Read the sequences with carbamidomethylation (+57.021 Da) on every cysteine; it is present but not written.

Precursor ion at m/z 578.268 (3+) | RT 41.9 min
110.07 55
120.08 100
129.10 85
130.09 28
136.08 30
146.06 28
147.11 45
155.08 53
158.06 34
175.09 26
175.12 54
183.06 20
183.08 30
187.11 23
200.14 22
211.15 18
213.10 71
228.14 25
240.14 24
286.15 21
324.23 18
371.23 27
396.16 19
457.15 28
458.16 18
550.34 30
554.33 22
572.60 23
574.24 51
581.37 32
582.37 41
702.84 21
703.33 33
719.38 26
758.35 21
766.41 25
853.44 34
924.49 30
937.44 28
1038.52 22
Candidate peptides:
1. QAEGGDNHASPDFFIK - probable, 90%
Modifications: none
Chemical formula: C76H109N21O26
Protein: 4-aminobutyrate aminotransferase, mitochondrial isoform X1 (abat, A0AC58IH31)
Precursor neutral mass: 1731.782 Da
Peptide ends: one end was not made by the enzyme
Residues the ladder does not order: Q1-E3, G4-H8, P11-D12, F13-I15
Fragment matches:
- imm. F, 120.08
- y1-H2O, 129.10
- imm. H, 110.07
- y1, 147.11
- y7, 853.44
- b2-NH3, 183.08
- y8, 924.49
- y1-NH3, 130.09
- y6, 766.41
- p-NH3^3, 572.60
- y4, 554.33
- y13^2, 702.84
- y14-H2O^2, 758.35
- b8-H2O^2, 396.16

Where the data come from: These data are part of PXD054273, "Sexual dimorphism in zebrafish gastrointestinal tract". Sample origin: Danio rerio. Conditions of this sample: material: gastrointestinal tract. Digestion was done with trypsin. Instrument = Q Exactive HF; fragmentation = HCD.